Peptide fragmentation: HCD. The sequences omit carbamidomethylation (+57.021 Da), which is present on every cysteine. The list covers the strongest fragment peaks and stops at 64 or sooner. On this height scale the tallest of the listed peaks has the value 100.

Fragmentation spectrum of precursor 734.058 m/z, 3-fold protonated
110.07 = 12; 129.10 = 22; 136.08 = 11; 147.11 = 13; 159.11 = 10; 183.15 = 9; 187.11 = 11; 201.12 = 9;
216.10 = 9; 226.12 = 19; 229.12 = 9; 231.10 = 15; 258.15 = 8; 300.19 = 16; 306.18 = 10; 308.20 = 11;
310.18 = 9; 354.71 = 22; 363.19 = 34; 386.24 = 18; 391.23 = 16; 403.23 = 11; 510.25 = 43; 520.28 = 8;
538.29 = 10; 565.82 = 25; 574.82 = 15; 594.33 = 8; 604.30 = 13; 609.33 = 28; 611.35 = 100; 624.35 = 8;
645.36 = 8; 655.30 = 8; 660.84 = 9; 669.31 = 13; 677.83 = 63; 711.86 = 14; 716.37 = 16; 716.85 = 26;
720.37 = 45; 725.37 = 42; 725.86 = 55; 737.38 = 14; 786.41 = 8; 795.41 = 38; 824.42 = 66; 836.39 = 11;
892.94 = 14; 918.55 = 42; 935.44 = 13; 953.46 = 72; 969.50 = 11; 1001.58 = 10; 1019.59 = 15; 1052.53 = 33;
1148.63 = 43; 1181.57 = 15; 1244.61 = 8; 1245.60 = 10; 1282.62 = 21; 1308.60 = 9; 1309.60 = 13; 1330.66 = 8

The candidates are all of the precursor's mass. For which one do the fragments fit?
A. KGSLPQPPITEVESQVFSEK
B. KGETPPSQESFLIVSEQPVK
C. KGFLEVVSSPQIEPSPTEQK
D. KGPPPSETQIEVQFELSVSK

A, peptide KGSLPQPPITEVESQVFSEK. A count of matched b and y ions gives 21 for A, 1 for B, 2 for C and 1 for D.

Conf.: 0.99
Fragment matches: y1 147.11 | y3 363.19 | y4 510.25 | y5 609.33 | y6 737.38 | y7 824.42 | y8 953.46 | y9 1052.53 | y10 1181.57 | y11 1282.62 | y14^2 795.41 | b4 386.24 | b6 611.35 | b6^2 306.18 | b7^2 354.71 | b8^2 403.23 | b9 918.55 | b10 1019.59 | b11 1148.63 | b11^2 574.82 | b12^2 624.35 | y1-H2O 129.10 | y2-H2O 258.15 | y8-H2O 935.44 | y14-H2O^2 786.41 | b6-NH3 594.33 | b10-H2O 1001.58 | b11-H2O^2 565.82 | int(SL) 201.12 | int(SQ) 216.10 | int(PQ) 226.12 | int(EV) 229.12 | int(TE) 231.10 | int(PPI) 308.20 | int(PPITE) 538.29